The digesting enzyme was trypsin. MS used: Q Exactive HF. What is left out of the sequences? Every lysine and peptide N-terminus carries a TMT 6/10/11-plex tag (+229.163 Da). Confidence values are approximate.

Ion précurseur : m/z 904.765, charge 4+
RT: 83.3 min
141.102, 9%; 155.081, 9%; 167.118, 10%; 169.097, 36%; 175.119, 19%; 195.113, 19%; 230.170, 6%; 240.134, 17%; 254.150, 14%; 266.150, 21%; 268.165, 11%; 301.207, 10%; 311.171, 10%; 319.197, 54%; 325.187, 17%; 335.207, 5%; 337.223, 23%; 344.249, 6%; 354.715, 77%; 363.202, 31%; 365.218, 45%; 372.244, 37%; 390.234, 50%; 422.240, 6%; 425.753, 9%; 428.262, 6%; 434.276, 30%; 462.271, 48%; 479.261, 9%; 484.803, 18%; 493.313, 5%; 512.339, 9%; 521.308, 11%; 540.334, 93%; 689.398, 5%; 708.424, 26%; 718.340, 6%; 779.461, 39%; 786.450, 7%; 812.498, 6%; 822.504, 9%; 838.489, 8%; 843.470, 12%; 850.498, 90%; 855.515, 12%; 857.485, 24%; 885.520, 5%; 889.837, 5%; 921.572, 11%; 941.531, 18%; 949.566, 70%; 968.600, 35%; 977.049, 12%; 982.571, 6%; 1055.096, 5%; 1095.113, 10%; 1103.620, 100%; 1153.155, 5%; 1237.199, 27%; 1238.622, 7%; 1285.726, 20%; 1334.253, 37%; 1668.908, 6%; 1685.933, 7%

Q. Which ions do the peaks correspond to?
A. y1 = 175.119 | y7 = 855.515 | y7(2+) = 428.262 | y8 = 968.600 | y8(2+) = 484.803 | y15 = 1685.933 | y15(2+) = 843.470 | y17(2+) = 941.531 | y18(2+) = 977.049 | y20(2+) = 1055.096 | y21(2+) = 1103.620 | y22(2+) = 1153.155 | y24(2+) = 1237.199 | y25(2+) = 1285.726 | y25(3+) = 857.485 | y26(2+) = 1334.253 | y26(3+) = 889.837 | b1 = 301.207 | b2 = 372.244 | b4 = 540.334 | b6 = 708.424 | b7 = 779.461 | b8 = 850.498 | b9 = 949.566 | y7-NH3 = 838.489 | y15-NH3 = 1668.908 | y21-NH3(2+) = 1095.113 | a2 = 344.249 | a4 = 512.339 | a8 = 822.504 | a9 = 921.572 | internal AP-CO = 141.102 | internal PG = 155.081 | internal PP-CO = 167.118 | internal AP = 169.097 | internal PP = 195.113 | internal APA = 240.134 | internal VPG = 254.150 | internal PAP = 266.150 | internal AVP = 268.165 | internal APAA = 311.171 | internal AVPG = 325.187 | internal PPPA = 363.202 | internal AVPP = 365.218 | internal PAVPG = 422.240 | internal PPPAV = 462.271 | internal PAPAAA = 479.261 | internal PAVPGV = 521.308 | cleaved tag = 230.170

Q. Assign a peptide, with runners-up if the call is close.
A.
  AAPAPAAAVPPPAVPGVAPVPTGVFTDIPISNIRR (confidence 99%)

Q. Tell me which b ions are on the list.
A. b1, b2, b4, b6, b7, b8 and b9.

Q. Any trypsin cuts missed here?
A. 1 skipped, after R34.